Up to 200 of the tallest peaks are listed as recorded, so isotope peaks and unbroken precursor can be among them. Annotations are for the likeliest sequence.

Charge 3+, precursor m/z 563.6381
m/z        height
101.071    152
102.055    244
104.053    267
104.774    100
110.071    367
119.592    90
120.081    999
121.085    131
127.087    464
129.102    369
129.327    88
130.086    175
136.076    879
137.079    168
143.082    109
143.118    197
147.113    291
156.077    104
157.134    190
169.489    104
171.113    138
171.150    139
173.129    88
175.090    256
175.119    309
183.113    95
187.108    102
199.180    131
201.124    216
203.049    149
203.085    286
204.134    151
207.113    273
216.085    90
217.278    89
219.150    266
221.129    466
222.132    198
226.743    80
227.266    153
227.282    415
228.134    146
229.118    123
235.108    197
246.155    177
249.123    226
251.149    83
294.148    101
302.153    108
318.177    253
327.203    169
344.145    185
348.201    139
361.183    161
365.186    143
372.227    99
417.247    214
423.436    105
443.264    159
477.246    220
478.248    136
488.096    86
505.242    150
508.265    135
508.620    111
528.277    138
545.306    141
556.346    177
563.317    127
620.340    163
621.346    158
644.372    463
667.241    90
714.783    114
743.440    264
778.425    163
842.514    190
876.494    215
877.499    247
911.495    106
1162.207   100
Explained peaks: 147.113 y(1), 204.134 y(2), 318.177 y(3), 417.247 y(4), 545.306 y(5), 644.372 y(6), 743.440 y(7), 372.227 y(7)²⁺, 842.514 y(8), 203.085 b(2), 302.153 b(3), 129.102 y(1)-H2O, 130.086 y(1)-NH3, 187.108 y(2)-NH3, 528.277 y(5)-NH3, 175.090 a(2), 327.203 int(VVQ), 344.145 int(VED), 101.071 imm. Q, 102.055 imm. E, 104.053 imm. M
Interpretation: AMVEDSTLVVVQVNGK (prob. 99%)
Calculated mass: 1687.8815 Da | Share of listed intensity explained: 28% | Observed mass: 1687.892 Da

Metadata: Proteins were subjected to digestion with trypsin. The fragmentation method was HCD.